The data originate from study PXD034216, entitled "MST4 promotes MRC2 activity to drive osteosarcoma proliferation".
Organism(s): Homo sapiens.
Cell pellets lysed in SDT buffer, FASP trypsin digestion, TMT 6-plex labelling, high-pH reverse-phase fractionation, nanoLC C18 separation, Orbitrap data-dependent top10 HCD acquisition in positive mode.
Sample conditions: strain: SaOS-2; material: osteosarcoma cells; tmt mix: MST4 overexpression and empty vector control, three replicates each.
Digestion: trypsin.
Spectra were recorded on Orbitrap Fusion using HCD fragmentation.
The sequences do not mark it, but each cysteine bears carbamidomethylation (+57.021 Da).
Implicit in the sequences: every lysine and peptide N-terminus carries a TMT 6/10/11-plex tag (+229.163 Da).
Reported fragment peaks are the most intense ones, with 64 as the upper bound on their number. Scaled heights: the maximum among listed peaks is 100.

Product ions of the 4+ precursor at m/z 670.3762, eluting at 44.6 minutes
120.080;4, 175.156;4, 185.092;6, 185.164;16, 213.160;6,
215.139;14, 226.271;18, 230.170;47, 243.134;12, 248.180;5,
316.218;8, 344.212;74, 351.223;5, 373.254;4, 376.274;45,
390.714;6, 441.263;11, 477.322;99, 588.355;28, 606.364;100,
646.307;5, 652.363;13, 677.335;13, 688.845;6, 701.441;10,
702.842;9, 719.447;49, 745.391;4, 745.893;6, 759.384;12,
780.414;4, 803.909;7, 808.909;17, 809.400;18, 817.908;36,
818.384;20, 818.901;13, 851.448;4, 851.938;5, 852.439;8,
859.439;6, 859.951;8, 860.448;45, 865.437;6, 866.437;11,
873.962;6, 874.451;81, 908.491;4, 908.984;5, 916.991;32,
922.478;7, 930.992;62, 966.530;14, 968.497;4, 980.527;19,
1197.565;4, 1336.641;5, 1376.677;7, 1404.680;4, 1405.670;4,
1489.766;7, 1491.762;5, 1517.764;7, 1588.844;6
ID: NPPNQSSNERPPSLLVIETK
Estimated confidence: 0.99
Mods: only the fixed ones
Molecular formula: C111[13C]8H198N30[15N]2O37
Calculated monoisotopic mass: 2677.4805 Da
Precursor error: -1.8 ppm
Share of listed intensity explained: 72%
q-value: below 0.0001
Protein: U2 snRNP-associated SURP motif-containing protein (U2SURP, O15042)
Protein positions: 169-188
Species: Homo sapiens
Neutral mass: 2677.476 Da
Order not fixed by the main ion series: P3-N4, S6-E9, P11-S13
Explained peaks: y1 at 376.274, y2 at 477.322, y3 at 606.364, y4 at 719.447, b1 at 344.212, b2 at 441.263, b4 at 652.363, b5 at 780.414, b9 at 1197.565, b10^2 at 677.335, b13^2 at 817.908, b14^2 at 874.451, b15^2 at 930.992, b16^2 at 980.527, y3-H2O at 588.355, y4-H2O at 701.441, y4-H2O^2 at 351.223, b10-NH3 at 1336.641, b13-H2O^2 at 808.909, b13-NH3^2 at 809.400, b14-H2O^2 at 865.437, b15-NH3^2 at 922.478, a1 at 316.218, internal PS at 185.092, internal LV-CO at 185.164, internal LV at 213.160, internal IE-CO at 215.139, internal IE at 243.134, tag ion at 230.170